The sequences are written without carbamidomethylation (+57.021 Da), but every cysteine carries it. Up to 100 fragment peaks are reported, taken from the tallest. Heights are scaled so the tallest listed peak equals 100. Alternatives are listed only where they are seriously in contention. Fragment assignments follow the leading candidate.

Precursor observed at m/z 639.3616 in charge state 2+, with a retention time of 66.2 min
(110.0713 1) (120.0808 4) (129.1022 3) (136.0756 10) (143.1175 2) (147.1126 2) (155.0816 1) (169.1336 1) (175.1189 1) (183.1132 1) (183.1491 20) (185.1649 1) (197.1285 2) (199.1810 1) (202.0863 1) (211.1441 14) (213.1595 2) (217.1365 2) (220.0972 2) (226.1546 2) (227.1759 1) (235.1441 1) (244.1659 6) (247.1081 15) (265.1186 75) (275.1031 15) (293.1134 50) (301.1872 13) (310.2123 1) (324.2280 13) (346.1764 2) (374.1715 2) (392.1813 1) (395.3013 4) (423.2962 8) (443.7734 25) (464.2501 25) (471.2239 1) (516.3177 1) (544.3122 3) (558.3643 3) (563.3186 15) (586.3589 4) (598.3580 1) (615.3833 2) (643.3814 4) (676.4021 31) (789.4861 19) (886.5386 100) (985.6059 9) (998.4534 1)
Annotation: 129.10 y1-H2O, 136.08 imm(Y), 147.11 y1, 155.08 internal GP, 169.13 internal VP-CO, 183.15 internal PL-CO, 185.16 internal LV-CO, 197.13 internal VP, 199.18 internal LL-CO, 211.14 internal PL, 213.16 internal LV, 226.15 y2-H2O, 227.18 internal LL, 244.17 y2, 265.12 a2, 275.10 b2-H2O, 293.11 b2, 301.19 y3, 310.21 internal VPL, 324.23 internal PLL, 374.17 b3-H2O, 392.18 b3, 423.30 internal VPLL, 443.77 y8²⁺, 464.25 y4, 471.22 b4-H2O, 563.32 y5, 586.36 internal PLLVY, 643.38 internal PLLVYG, 676.40 y6, 789.49 y7, 886.54 y8, 985.61 y9
Suggested sequence: EYVPLLVYGPK
Certainty: 0.99
Modifications: none; Share of listed intensity explained: 91%; Neutral mass: 1276.709 Da

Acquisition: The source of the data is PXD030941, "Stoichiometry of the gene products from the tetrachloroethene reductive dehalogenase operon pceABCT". Biological source: Dehalobacter restrictus. Cleaved with trypsin. Acquisition details: instrument Orbitrap Exploris 480, fragmentation HCD.